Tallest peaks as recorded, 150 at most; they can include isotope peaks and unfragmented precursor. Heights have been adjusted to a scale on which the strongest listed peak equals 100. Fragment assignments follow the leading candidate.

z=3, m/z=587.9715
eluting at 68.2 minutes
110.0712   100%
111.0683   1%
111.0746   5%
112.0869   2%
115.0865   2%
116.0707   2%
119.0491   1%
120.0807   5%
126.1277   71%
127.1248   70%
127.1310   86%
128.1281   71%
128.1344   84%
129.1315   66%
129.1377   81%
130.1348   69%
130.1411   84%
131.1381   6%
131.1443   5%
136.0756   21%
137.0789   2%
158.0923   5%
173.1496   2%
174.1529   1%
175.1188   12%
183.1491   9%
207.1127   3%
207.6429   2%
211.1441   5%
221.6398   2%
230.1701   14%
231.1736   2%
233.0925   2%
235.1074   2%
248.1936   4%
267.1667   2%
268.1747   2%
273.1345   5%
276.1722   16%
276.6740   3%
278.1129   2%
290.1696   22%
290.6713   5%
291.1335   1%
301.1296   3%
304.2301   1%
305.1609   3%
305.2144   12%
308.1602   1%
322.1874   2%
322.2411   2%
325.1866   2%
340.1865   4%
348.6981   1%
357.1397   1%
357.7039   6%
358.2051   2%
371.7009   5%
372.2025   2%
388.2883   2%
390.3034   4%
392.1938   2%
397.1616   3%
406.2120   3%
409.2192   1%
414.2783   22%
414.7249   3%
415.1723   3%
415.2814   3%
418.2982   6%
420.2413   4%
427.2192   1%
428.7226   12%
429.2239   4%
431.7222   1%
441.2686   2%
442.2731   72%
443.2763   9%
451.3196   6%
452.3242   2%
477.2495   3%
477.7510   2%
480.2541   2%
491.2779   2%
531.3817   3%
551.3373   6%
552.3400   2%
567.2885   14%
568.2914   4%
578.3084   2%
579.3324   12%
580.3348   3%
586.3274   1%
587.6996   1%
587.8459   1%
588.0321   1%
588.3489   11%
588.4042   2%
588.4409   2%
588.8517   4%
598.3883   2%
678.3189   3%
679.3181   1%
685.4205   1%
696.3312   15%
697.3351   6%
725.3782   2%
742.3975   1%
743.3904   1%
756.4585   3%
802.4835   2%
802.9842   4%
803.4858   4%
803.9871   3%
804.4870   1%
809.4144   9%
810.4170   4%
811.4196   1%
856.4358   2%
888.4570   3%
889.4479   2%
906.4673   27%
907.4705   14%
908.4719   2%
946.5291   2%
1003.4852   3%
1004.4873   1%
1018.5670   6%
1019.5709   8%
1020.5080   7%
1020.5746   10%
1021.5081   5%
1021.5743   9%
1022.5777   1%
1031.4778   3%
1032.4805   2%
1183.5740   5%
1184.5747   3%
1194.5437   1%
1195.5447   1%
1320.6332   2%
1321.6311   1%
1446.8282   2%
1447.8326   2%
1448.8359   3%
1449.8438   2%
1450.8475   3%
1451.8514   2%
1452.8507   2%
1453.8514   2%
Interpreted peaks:
* 110.0712 = imm. H
* 111.0746 = imm. H 13C
* 112.0869 = imm. R-17
* 120.0807 = imm. F
* 126.1277 = tag reporter
* 127.1248 = tag reporter
* 127.1310 = tag reporter
* 128.1281 = tag reporter
* 128.1344 = tag reporter
* 129.1315 = tag reporter
* 129.1377 = tag reporter
* 130.1348 = tag reporter
* 130.1411 = tag reporter
* 131.1381 = tag reporter
* 131.1443 = tag reporter
* 136.0756 = imm. Y
* 137.0789 = imm. Y 13C
* 158.0923 = y1-17
* 175.1188 = y1
* 183.1491 = internal PL-28
* 207.1127 = internal SF-28
* 211.1441 = internal PL
* 221.6398 = b1(2+)
* 235.1074 = internal SF
* 273.1345 = internal HY-28
* 278.1129 = internal YN
* 290.1696 = b2(2+)
* 290.6713 = b2(2+) 13C
* 301.1296 = internal HY
* 305.1609 = y2-17
* 305.2144 = tag ion
* 322.1874 = y2
* 325.1866 = internal NPL
* 340.1865 = internal PLE
* 371.7009 = b3(2+)
* 372.2025 = b3(2+) 13C
* 392.1938 = y3-17
* 409.2192 = y3
* 414.2783 = a1
* 415.1723 = internal HYN
* 415.2814 = a1 13C
* 427.2192 = internal PLES
* 428.7226 = b4(2+)
* 429.2239 = b4(2+) 13C
* 442.2731 = b1
* 443.2763 = b1 13C
* 477.2495 = b5(2+)
* 477.7510 = b5(2+) 13C
* 480.2541 = y4
* 551.3373 = a2
* 552.3400 = a2 13C
* 567.2885 = y5
* 568.2914 = y5 13C
* 579.3324 = b2
* 580.3348 = b2 13C
* 678.3189 = y6-18
* 679.3181 = y6-18 13C
* 696.3312 = y6
* 697.3351 = y6 13C
* 742.3975 = b3
* 809.4144 = y7
* 810.4170 = y7 13C
* 811.4196 = y7 13C2
* 856.4358 = b4
* 888.4570 = y8-18
* 889.4479 = y8-17
* 906.4673 = y8
* 907.4705 = y8 13C
* 908.4719 = y8 13C2
* 1003.4852 = y9-17
* 1004.4873 = y9-17 13C
* 1020.5080 = y9
* 1021.5081 = y9 13C
* 1183.5740 = y10
* 1184.5747 = y10 13C
* 1320.6332 = y11
* 1321.6311 = y11 13C
Rank 1: (+304.21)-HHYNPLESASFR - 99%
PTMs: a TMTpro tag on the N-terminus
Molecular formula: C73[13C]7H117N21[15N]2O22
Precursor mass error: +0.4 ppm
Share of listed intensity explained: 85%
Backbone bonds with an ion: 11 of 11
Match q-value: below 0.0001
Source protein: Nebulette (NEBL, O76041)
Location: 244-255
Stretches of unproven order: none

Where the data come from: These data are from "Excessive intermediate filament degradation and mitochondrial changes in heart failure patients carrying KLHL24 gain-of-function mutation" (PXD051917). The sample is from Homo sapiens. The digest was prepared with trypsin. Fragment spectra were generated by HCD and measured on Orbitrap Exploris 480.